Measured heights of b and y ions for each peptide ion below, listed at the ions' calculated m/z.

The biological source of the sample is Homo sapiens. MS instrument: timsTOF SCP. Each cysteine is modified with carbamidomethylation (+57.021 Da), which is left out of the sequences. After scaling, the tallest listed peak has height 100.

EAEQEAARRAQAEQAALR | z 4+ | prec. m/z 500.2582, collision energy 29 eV
288.203,15 y2 | 359.240,100 y3 | 430.277,27 y4 | 557.310,78 y10²⁺ | 558.336,65 y5 | 587.231,47 b5
620.805,78 b11²⁺ | 658.268,49 b6 | 720.845,86 b13²⁺

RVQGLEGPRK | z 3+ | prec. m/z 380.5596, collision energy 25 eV
384.235,50 b3 | 400.267,100 y3 | 441.257,92 b4 | 457.288,99 y4 | 492.285,26 y9²⁺ | 554.341,55 b5
586.331,69 y5 | 683.383,26 b6 | 699.415,37 y6 | 740.405,26 b7 | 756.436,25 y7

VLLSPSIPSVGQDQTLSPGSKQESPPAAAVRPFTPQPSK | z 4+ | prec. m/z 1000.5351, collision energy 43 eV
331.198,88 y3 | 413.276,37 b4 | 510.329,57 b5 | 529.293,88 y9²⁺ | 556.309,68 y5 | 597.361,58 b6
710.445,84 b7 | 825.952,100 y16²⁺ | 901.478,57 y8 | 993.598,50 b10

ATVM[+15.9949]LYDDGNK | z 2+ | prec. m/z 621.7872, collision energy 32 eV
261.156,73 y2 | 318.177,91 y3 | 419.196,59 b4 | 433.204,73 y4 | 548.231,70 y5 | 695.343,61 b6
711.294,100 y6 | 824.378,94 y7 | 971.414,82 y8 | 1070.482,48 y9

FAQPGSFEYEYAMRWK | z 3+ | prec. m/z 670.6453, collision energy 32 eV
219.113,19 b2 | 333.192,19 y2 | 346.189,15 y5²⁺ | 347.171,21 b3 | 427.721,17 y6²⁺ | 489.293,12 y3
492.242,19 y7²⁺ | 573.774,17 y8²⁺ | 620.334,12 y4 | 638.295,18 y9²⁺ | 691.371,28 y5 | 711.829,24 y10²⁺
755.345,21 y11²⁺ | 783.856,25 y12²⁺ | 832.382,100 y13²⁺ | 854.434,25 y6 | 864.389,11 b8 | 896.412,19 y14²⁺
931.930,18 y15²⁺ | 932.412,17 b15²⁺ | 983.477,6 y7 | 1146.540,12 y8 | 1275.583,11 y9

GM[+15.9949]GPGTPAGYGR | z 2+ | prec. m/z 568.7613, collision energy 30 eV
395.204,9 y3 | 416.160,31 b5 | 452.225,85 y4 | 517.208,32 b6 | 523.262,12 y5 | 620.315,100 y6
685.297,41 b8 | 721.363,33 y7 | 742.319,16 b9 | 778.384,38 y8 | 875.437,49 y9 | 932.458,53 y10

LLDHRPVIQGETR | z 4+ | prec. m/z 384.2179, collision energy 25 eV
342.202,97 b3 | 366.711,100 b6²⁺ | 405.209,78 y3 | 450.251,50 y8²⁺ | 462.231,68 y4 | 536.817,83 b9²⁺
590.289,51 y5 | 635.362,65 b5

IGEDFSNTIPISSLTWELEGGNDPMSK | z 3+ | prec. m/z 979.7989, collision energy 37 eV
234.145,92 y2 | 289.136,61 y5²⁺ | 462.238,32 y4 | 467.700,77 y9²⁺ | 524.242,88 y10²⁺ | 577.265,48 y5
691.308,42 y6 | 748.329,68 y7 | 805.351,59 y8 | 864.373,14 b8 | 934.393,46 y9 | 977.457,66 b9
980.970,79 y18²⁺ | 1047.478,100 y10 | 1176.520,31 y11

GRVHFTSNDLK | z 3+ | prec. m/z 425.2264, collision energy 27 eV
260.197,23 y2 | 299.166,24 b5²⁺ | 313.198,42 b3 | 339.177,63 y6²⁺ | 349.690,37 b6²⁺ | 375.224,37 y3
393.206,50 b7²⁺ | 450.257,100 b4 | 489.267,35 y4 | 507.741,40 b9²⁺ | 576.299,38 y5 | 597.326,29 b5
677.346,35 y6 | 698.373,26 b6 | 785.405,26 b7 | 824.415,23 y7 | 899.448,33 b8 | 961.474,25 y8
1014.475,30 b9

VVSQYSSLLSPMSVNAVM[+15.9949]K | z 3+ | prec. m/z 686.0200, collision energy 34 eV
496.749,100 y9²⁺ | 540.265,44 y10²⁺ | 577.298,38 b5 | 578.297,13 y5 | 764.397,47 y7 | 895.438,22 y8
977.530,54 b9 | 992.490,52 y9

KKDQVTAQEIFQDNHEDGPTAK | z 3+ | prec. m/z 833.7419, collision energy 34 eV
372.224,46 b3 | 473.272,99 y5 | 542.239,100 y10²⁺ | 599.351,38 b5 | 606.268,48 y11²⁺ | 700.399,56 b6
717.341,82 y7 | 823.413,42 b14²⁺ | 900.413,78 y16²⁺ | 950.937,83 y17²⁺ | 1177.056,48 b21²⁺

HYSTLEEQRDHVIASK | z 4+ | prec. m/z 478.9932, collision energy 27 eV
259.171,88 y5²⁺ | 305.182,100 y3 | 327.700,72 y6²⁺ | 418.266,60 y4 | 489.209,63 b4 | 517.334,63 y5
602.293,98 b5 | 656.336,75 y11²⁺ | 698.816,98 b11²⁺ | 712.878,28 y12²⁺ | 731.336,33 b6 | 840.410,19 b14²⁺
860.378,92 b7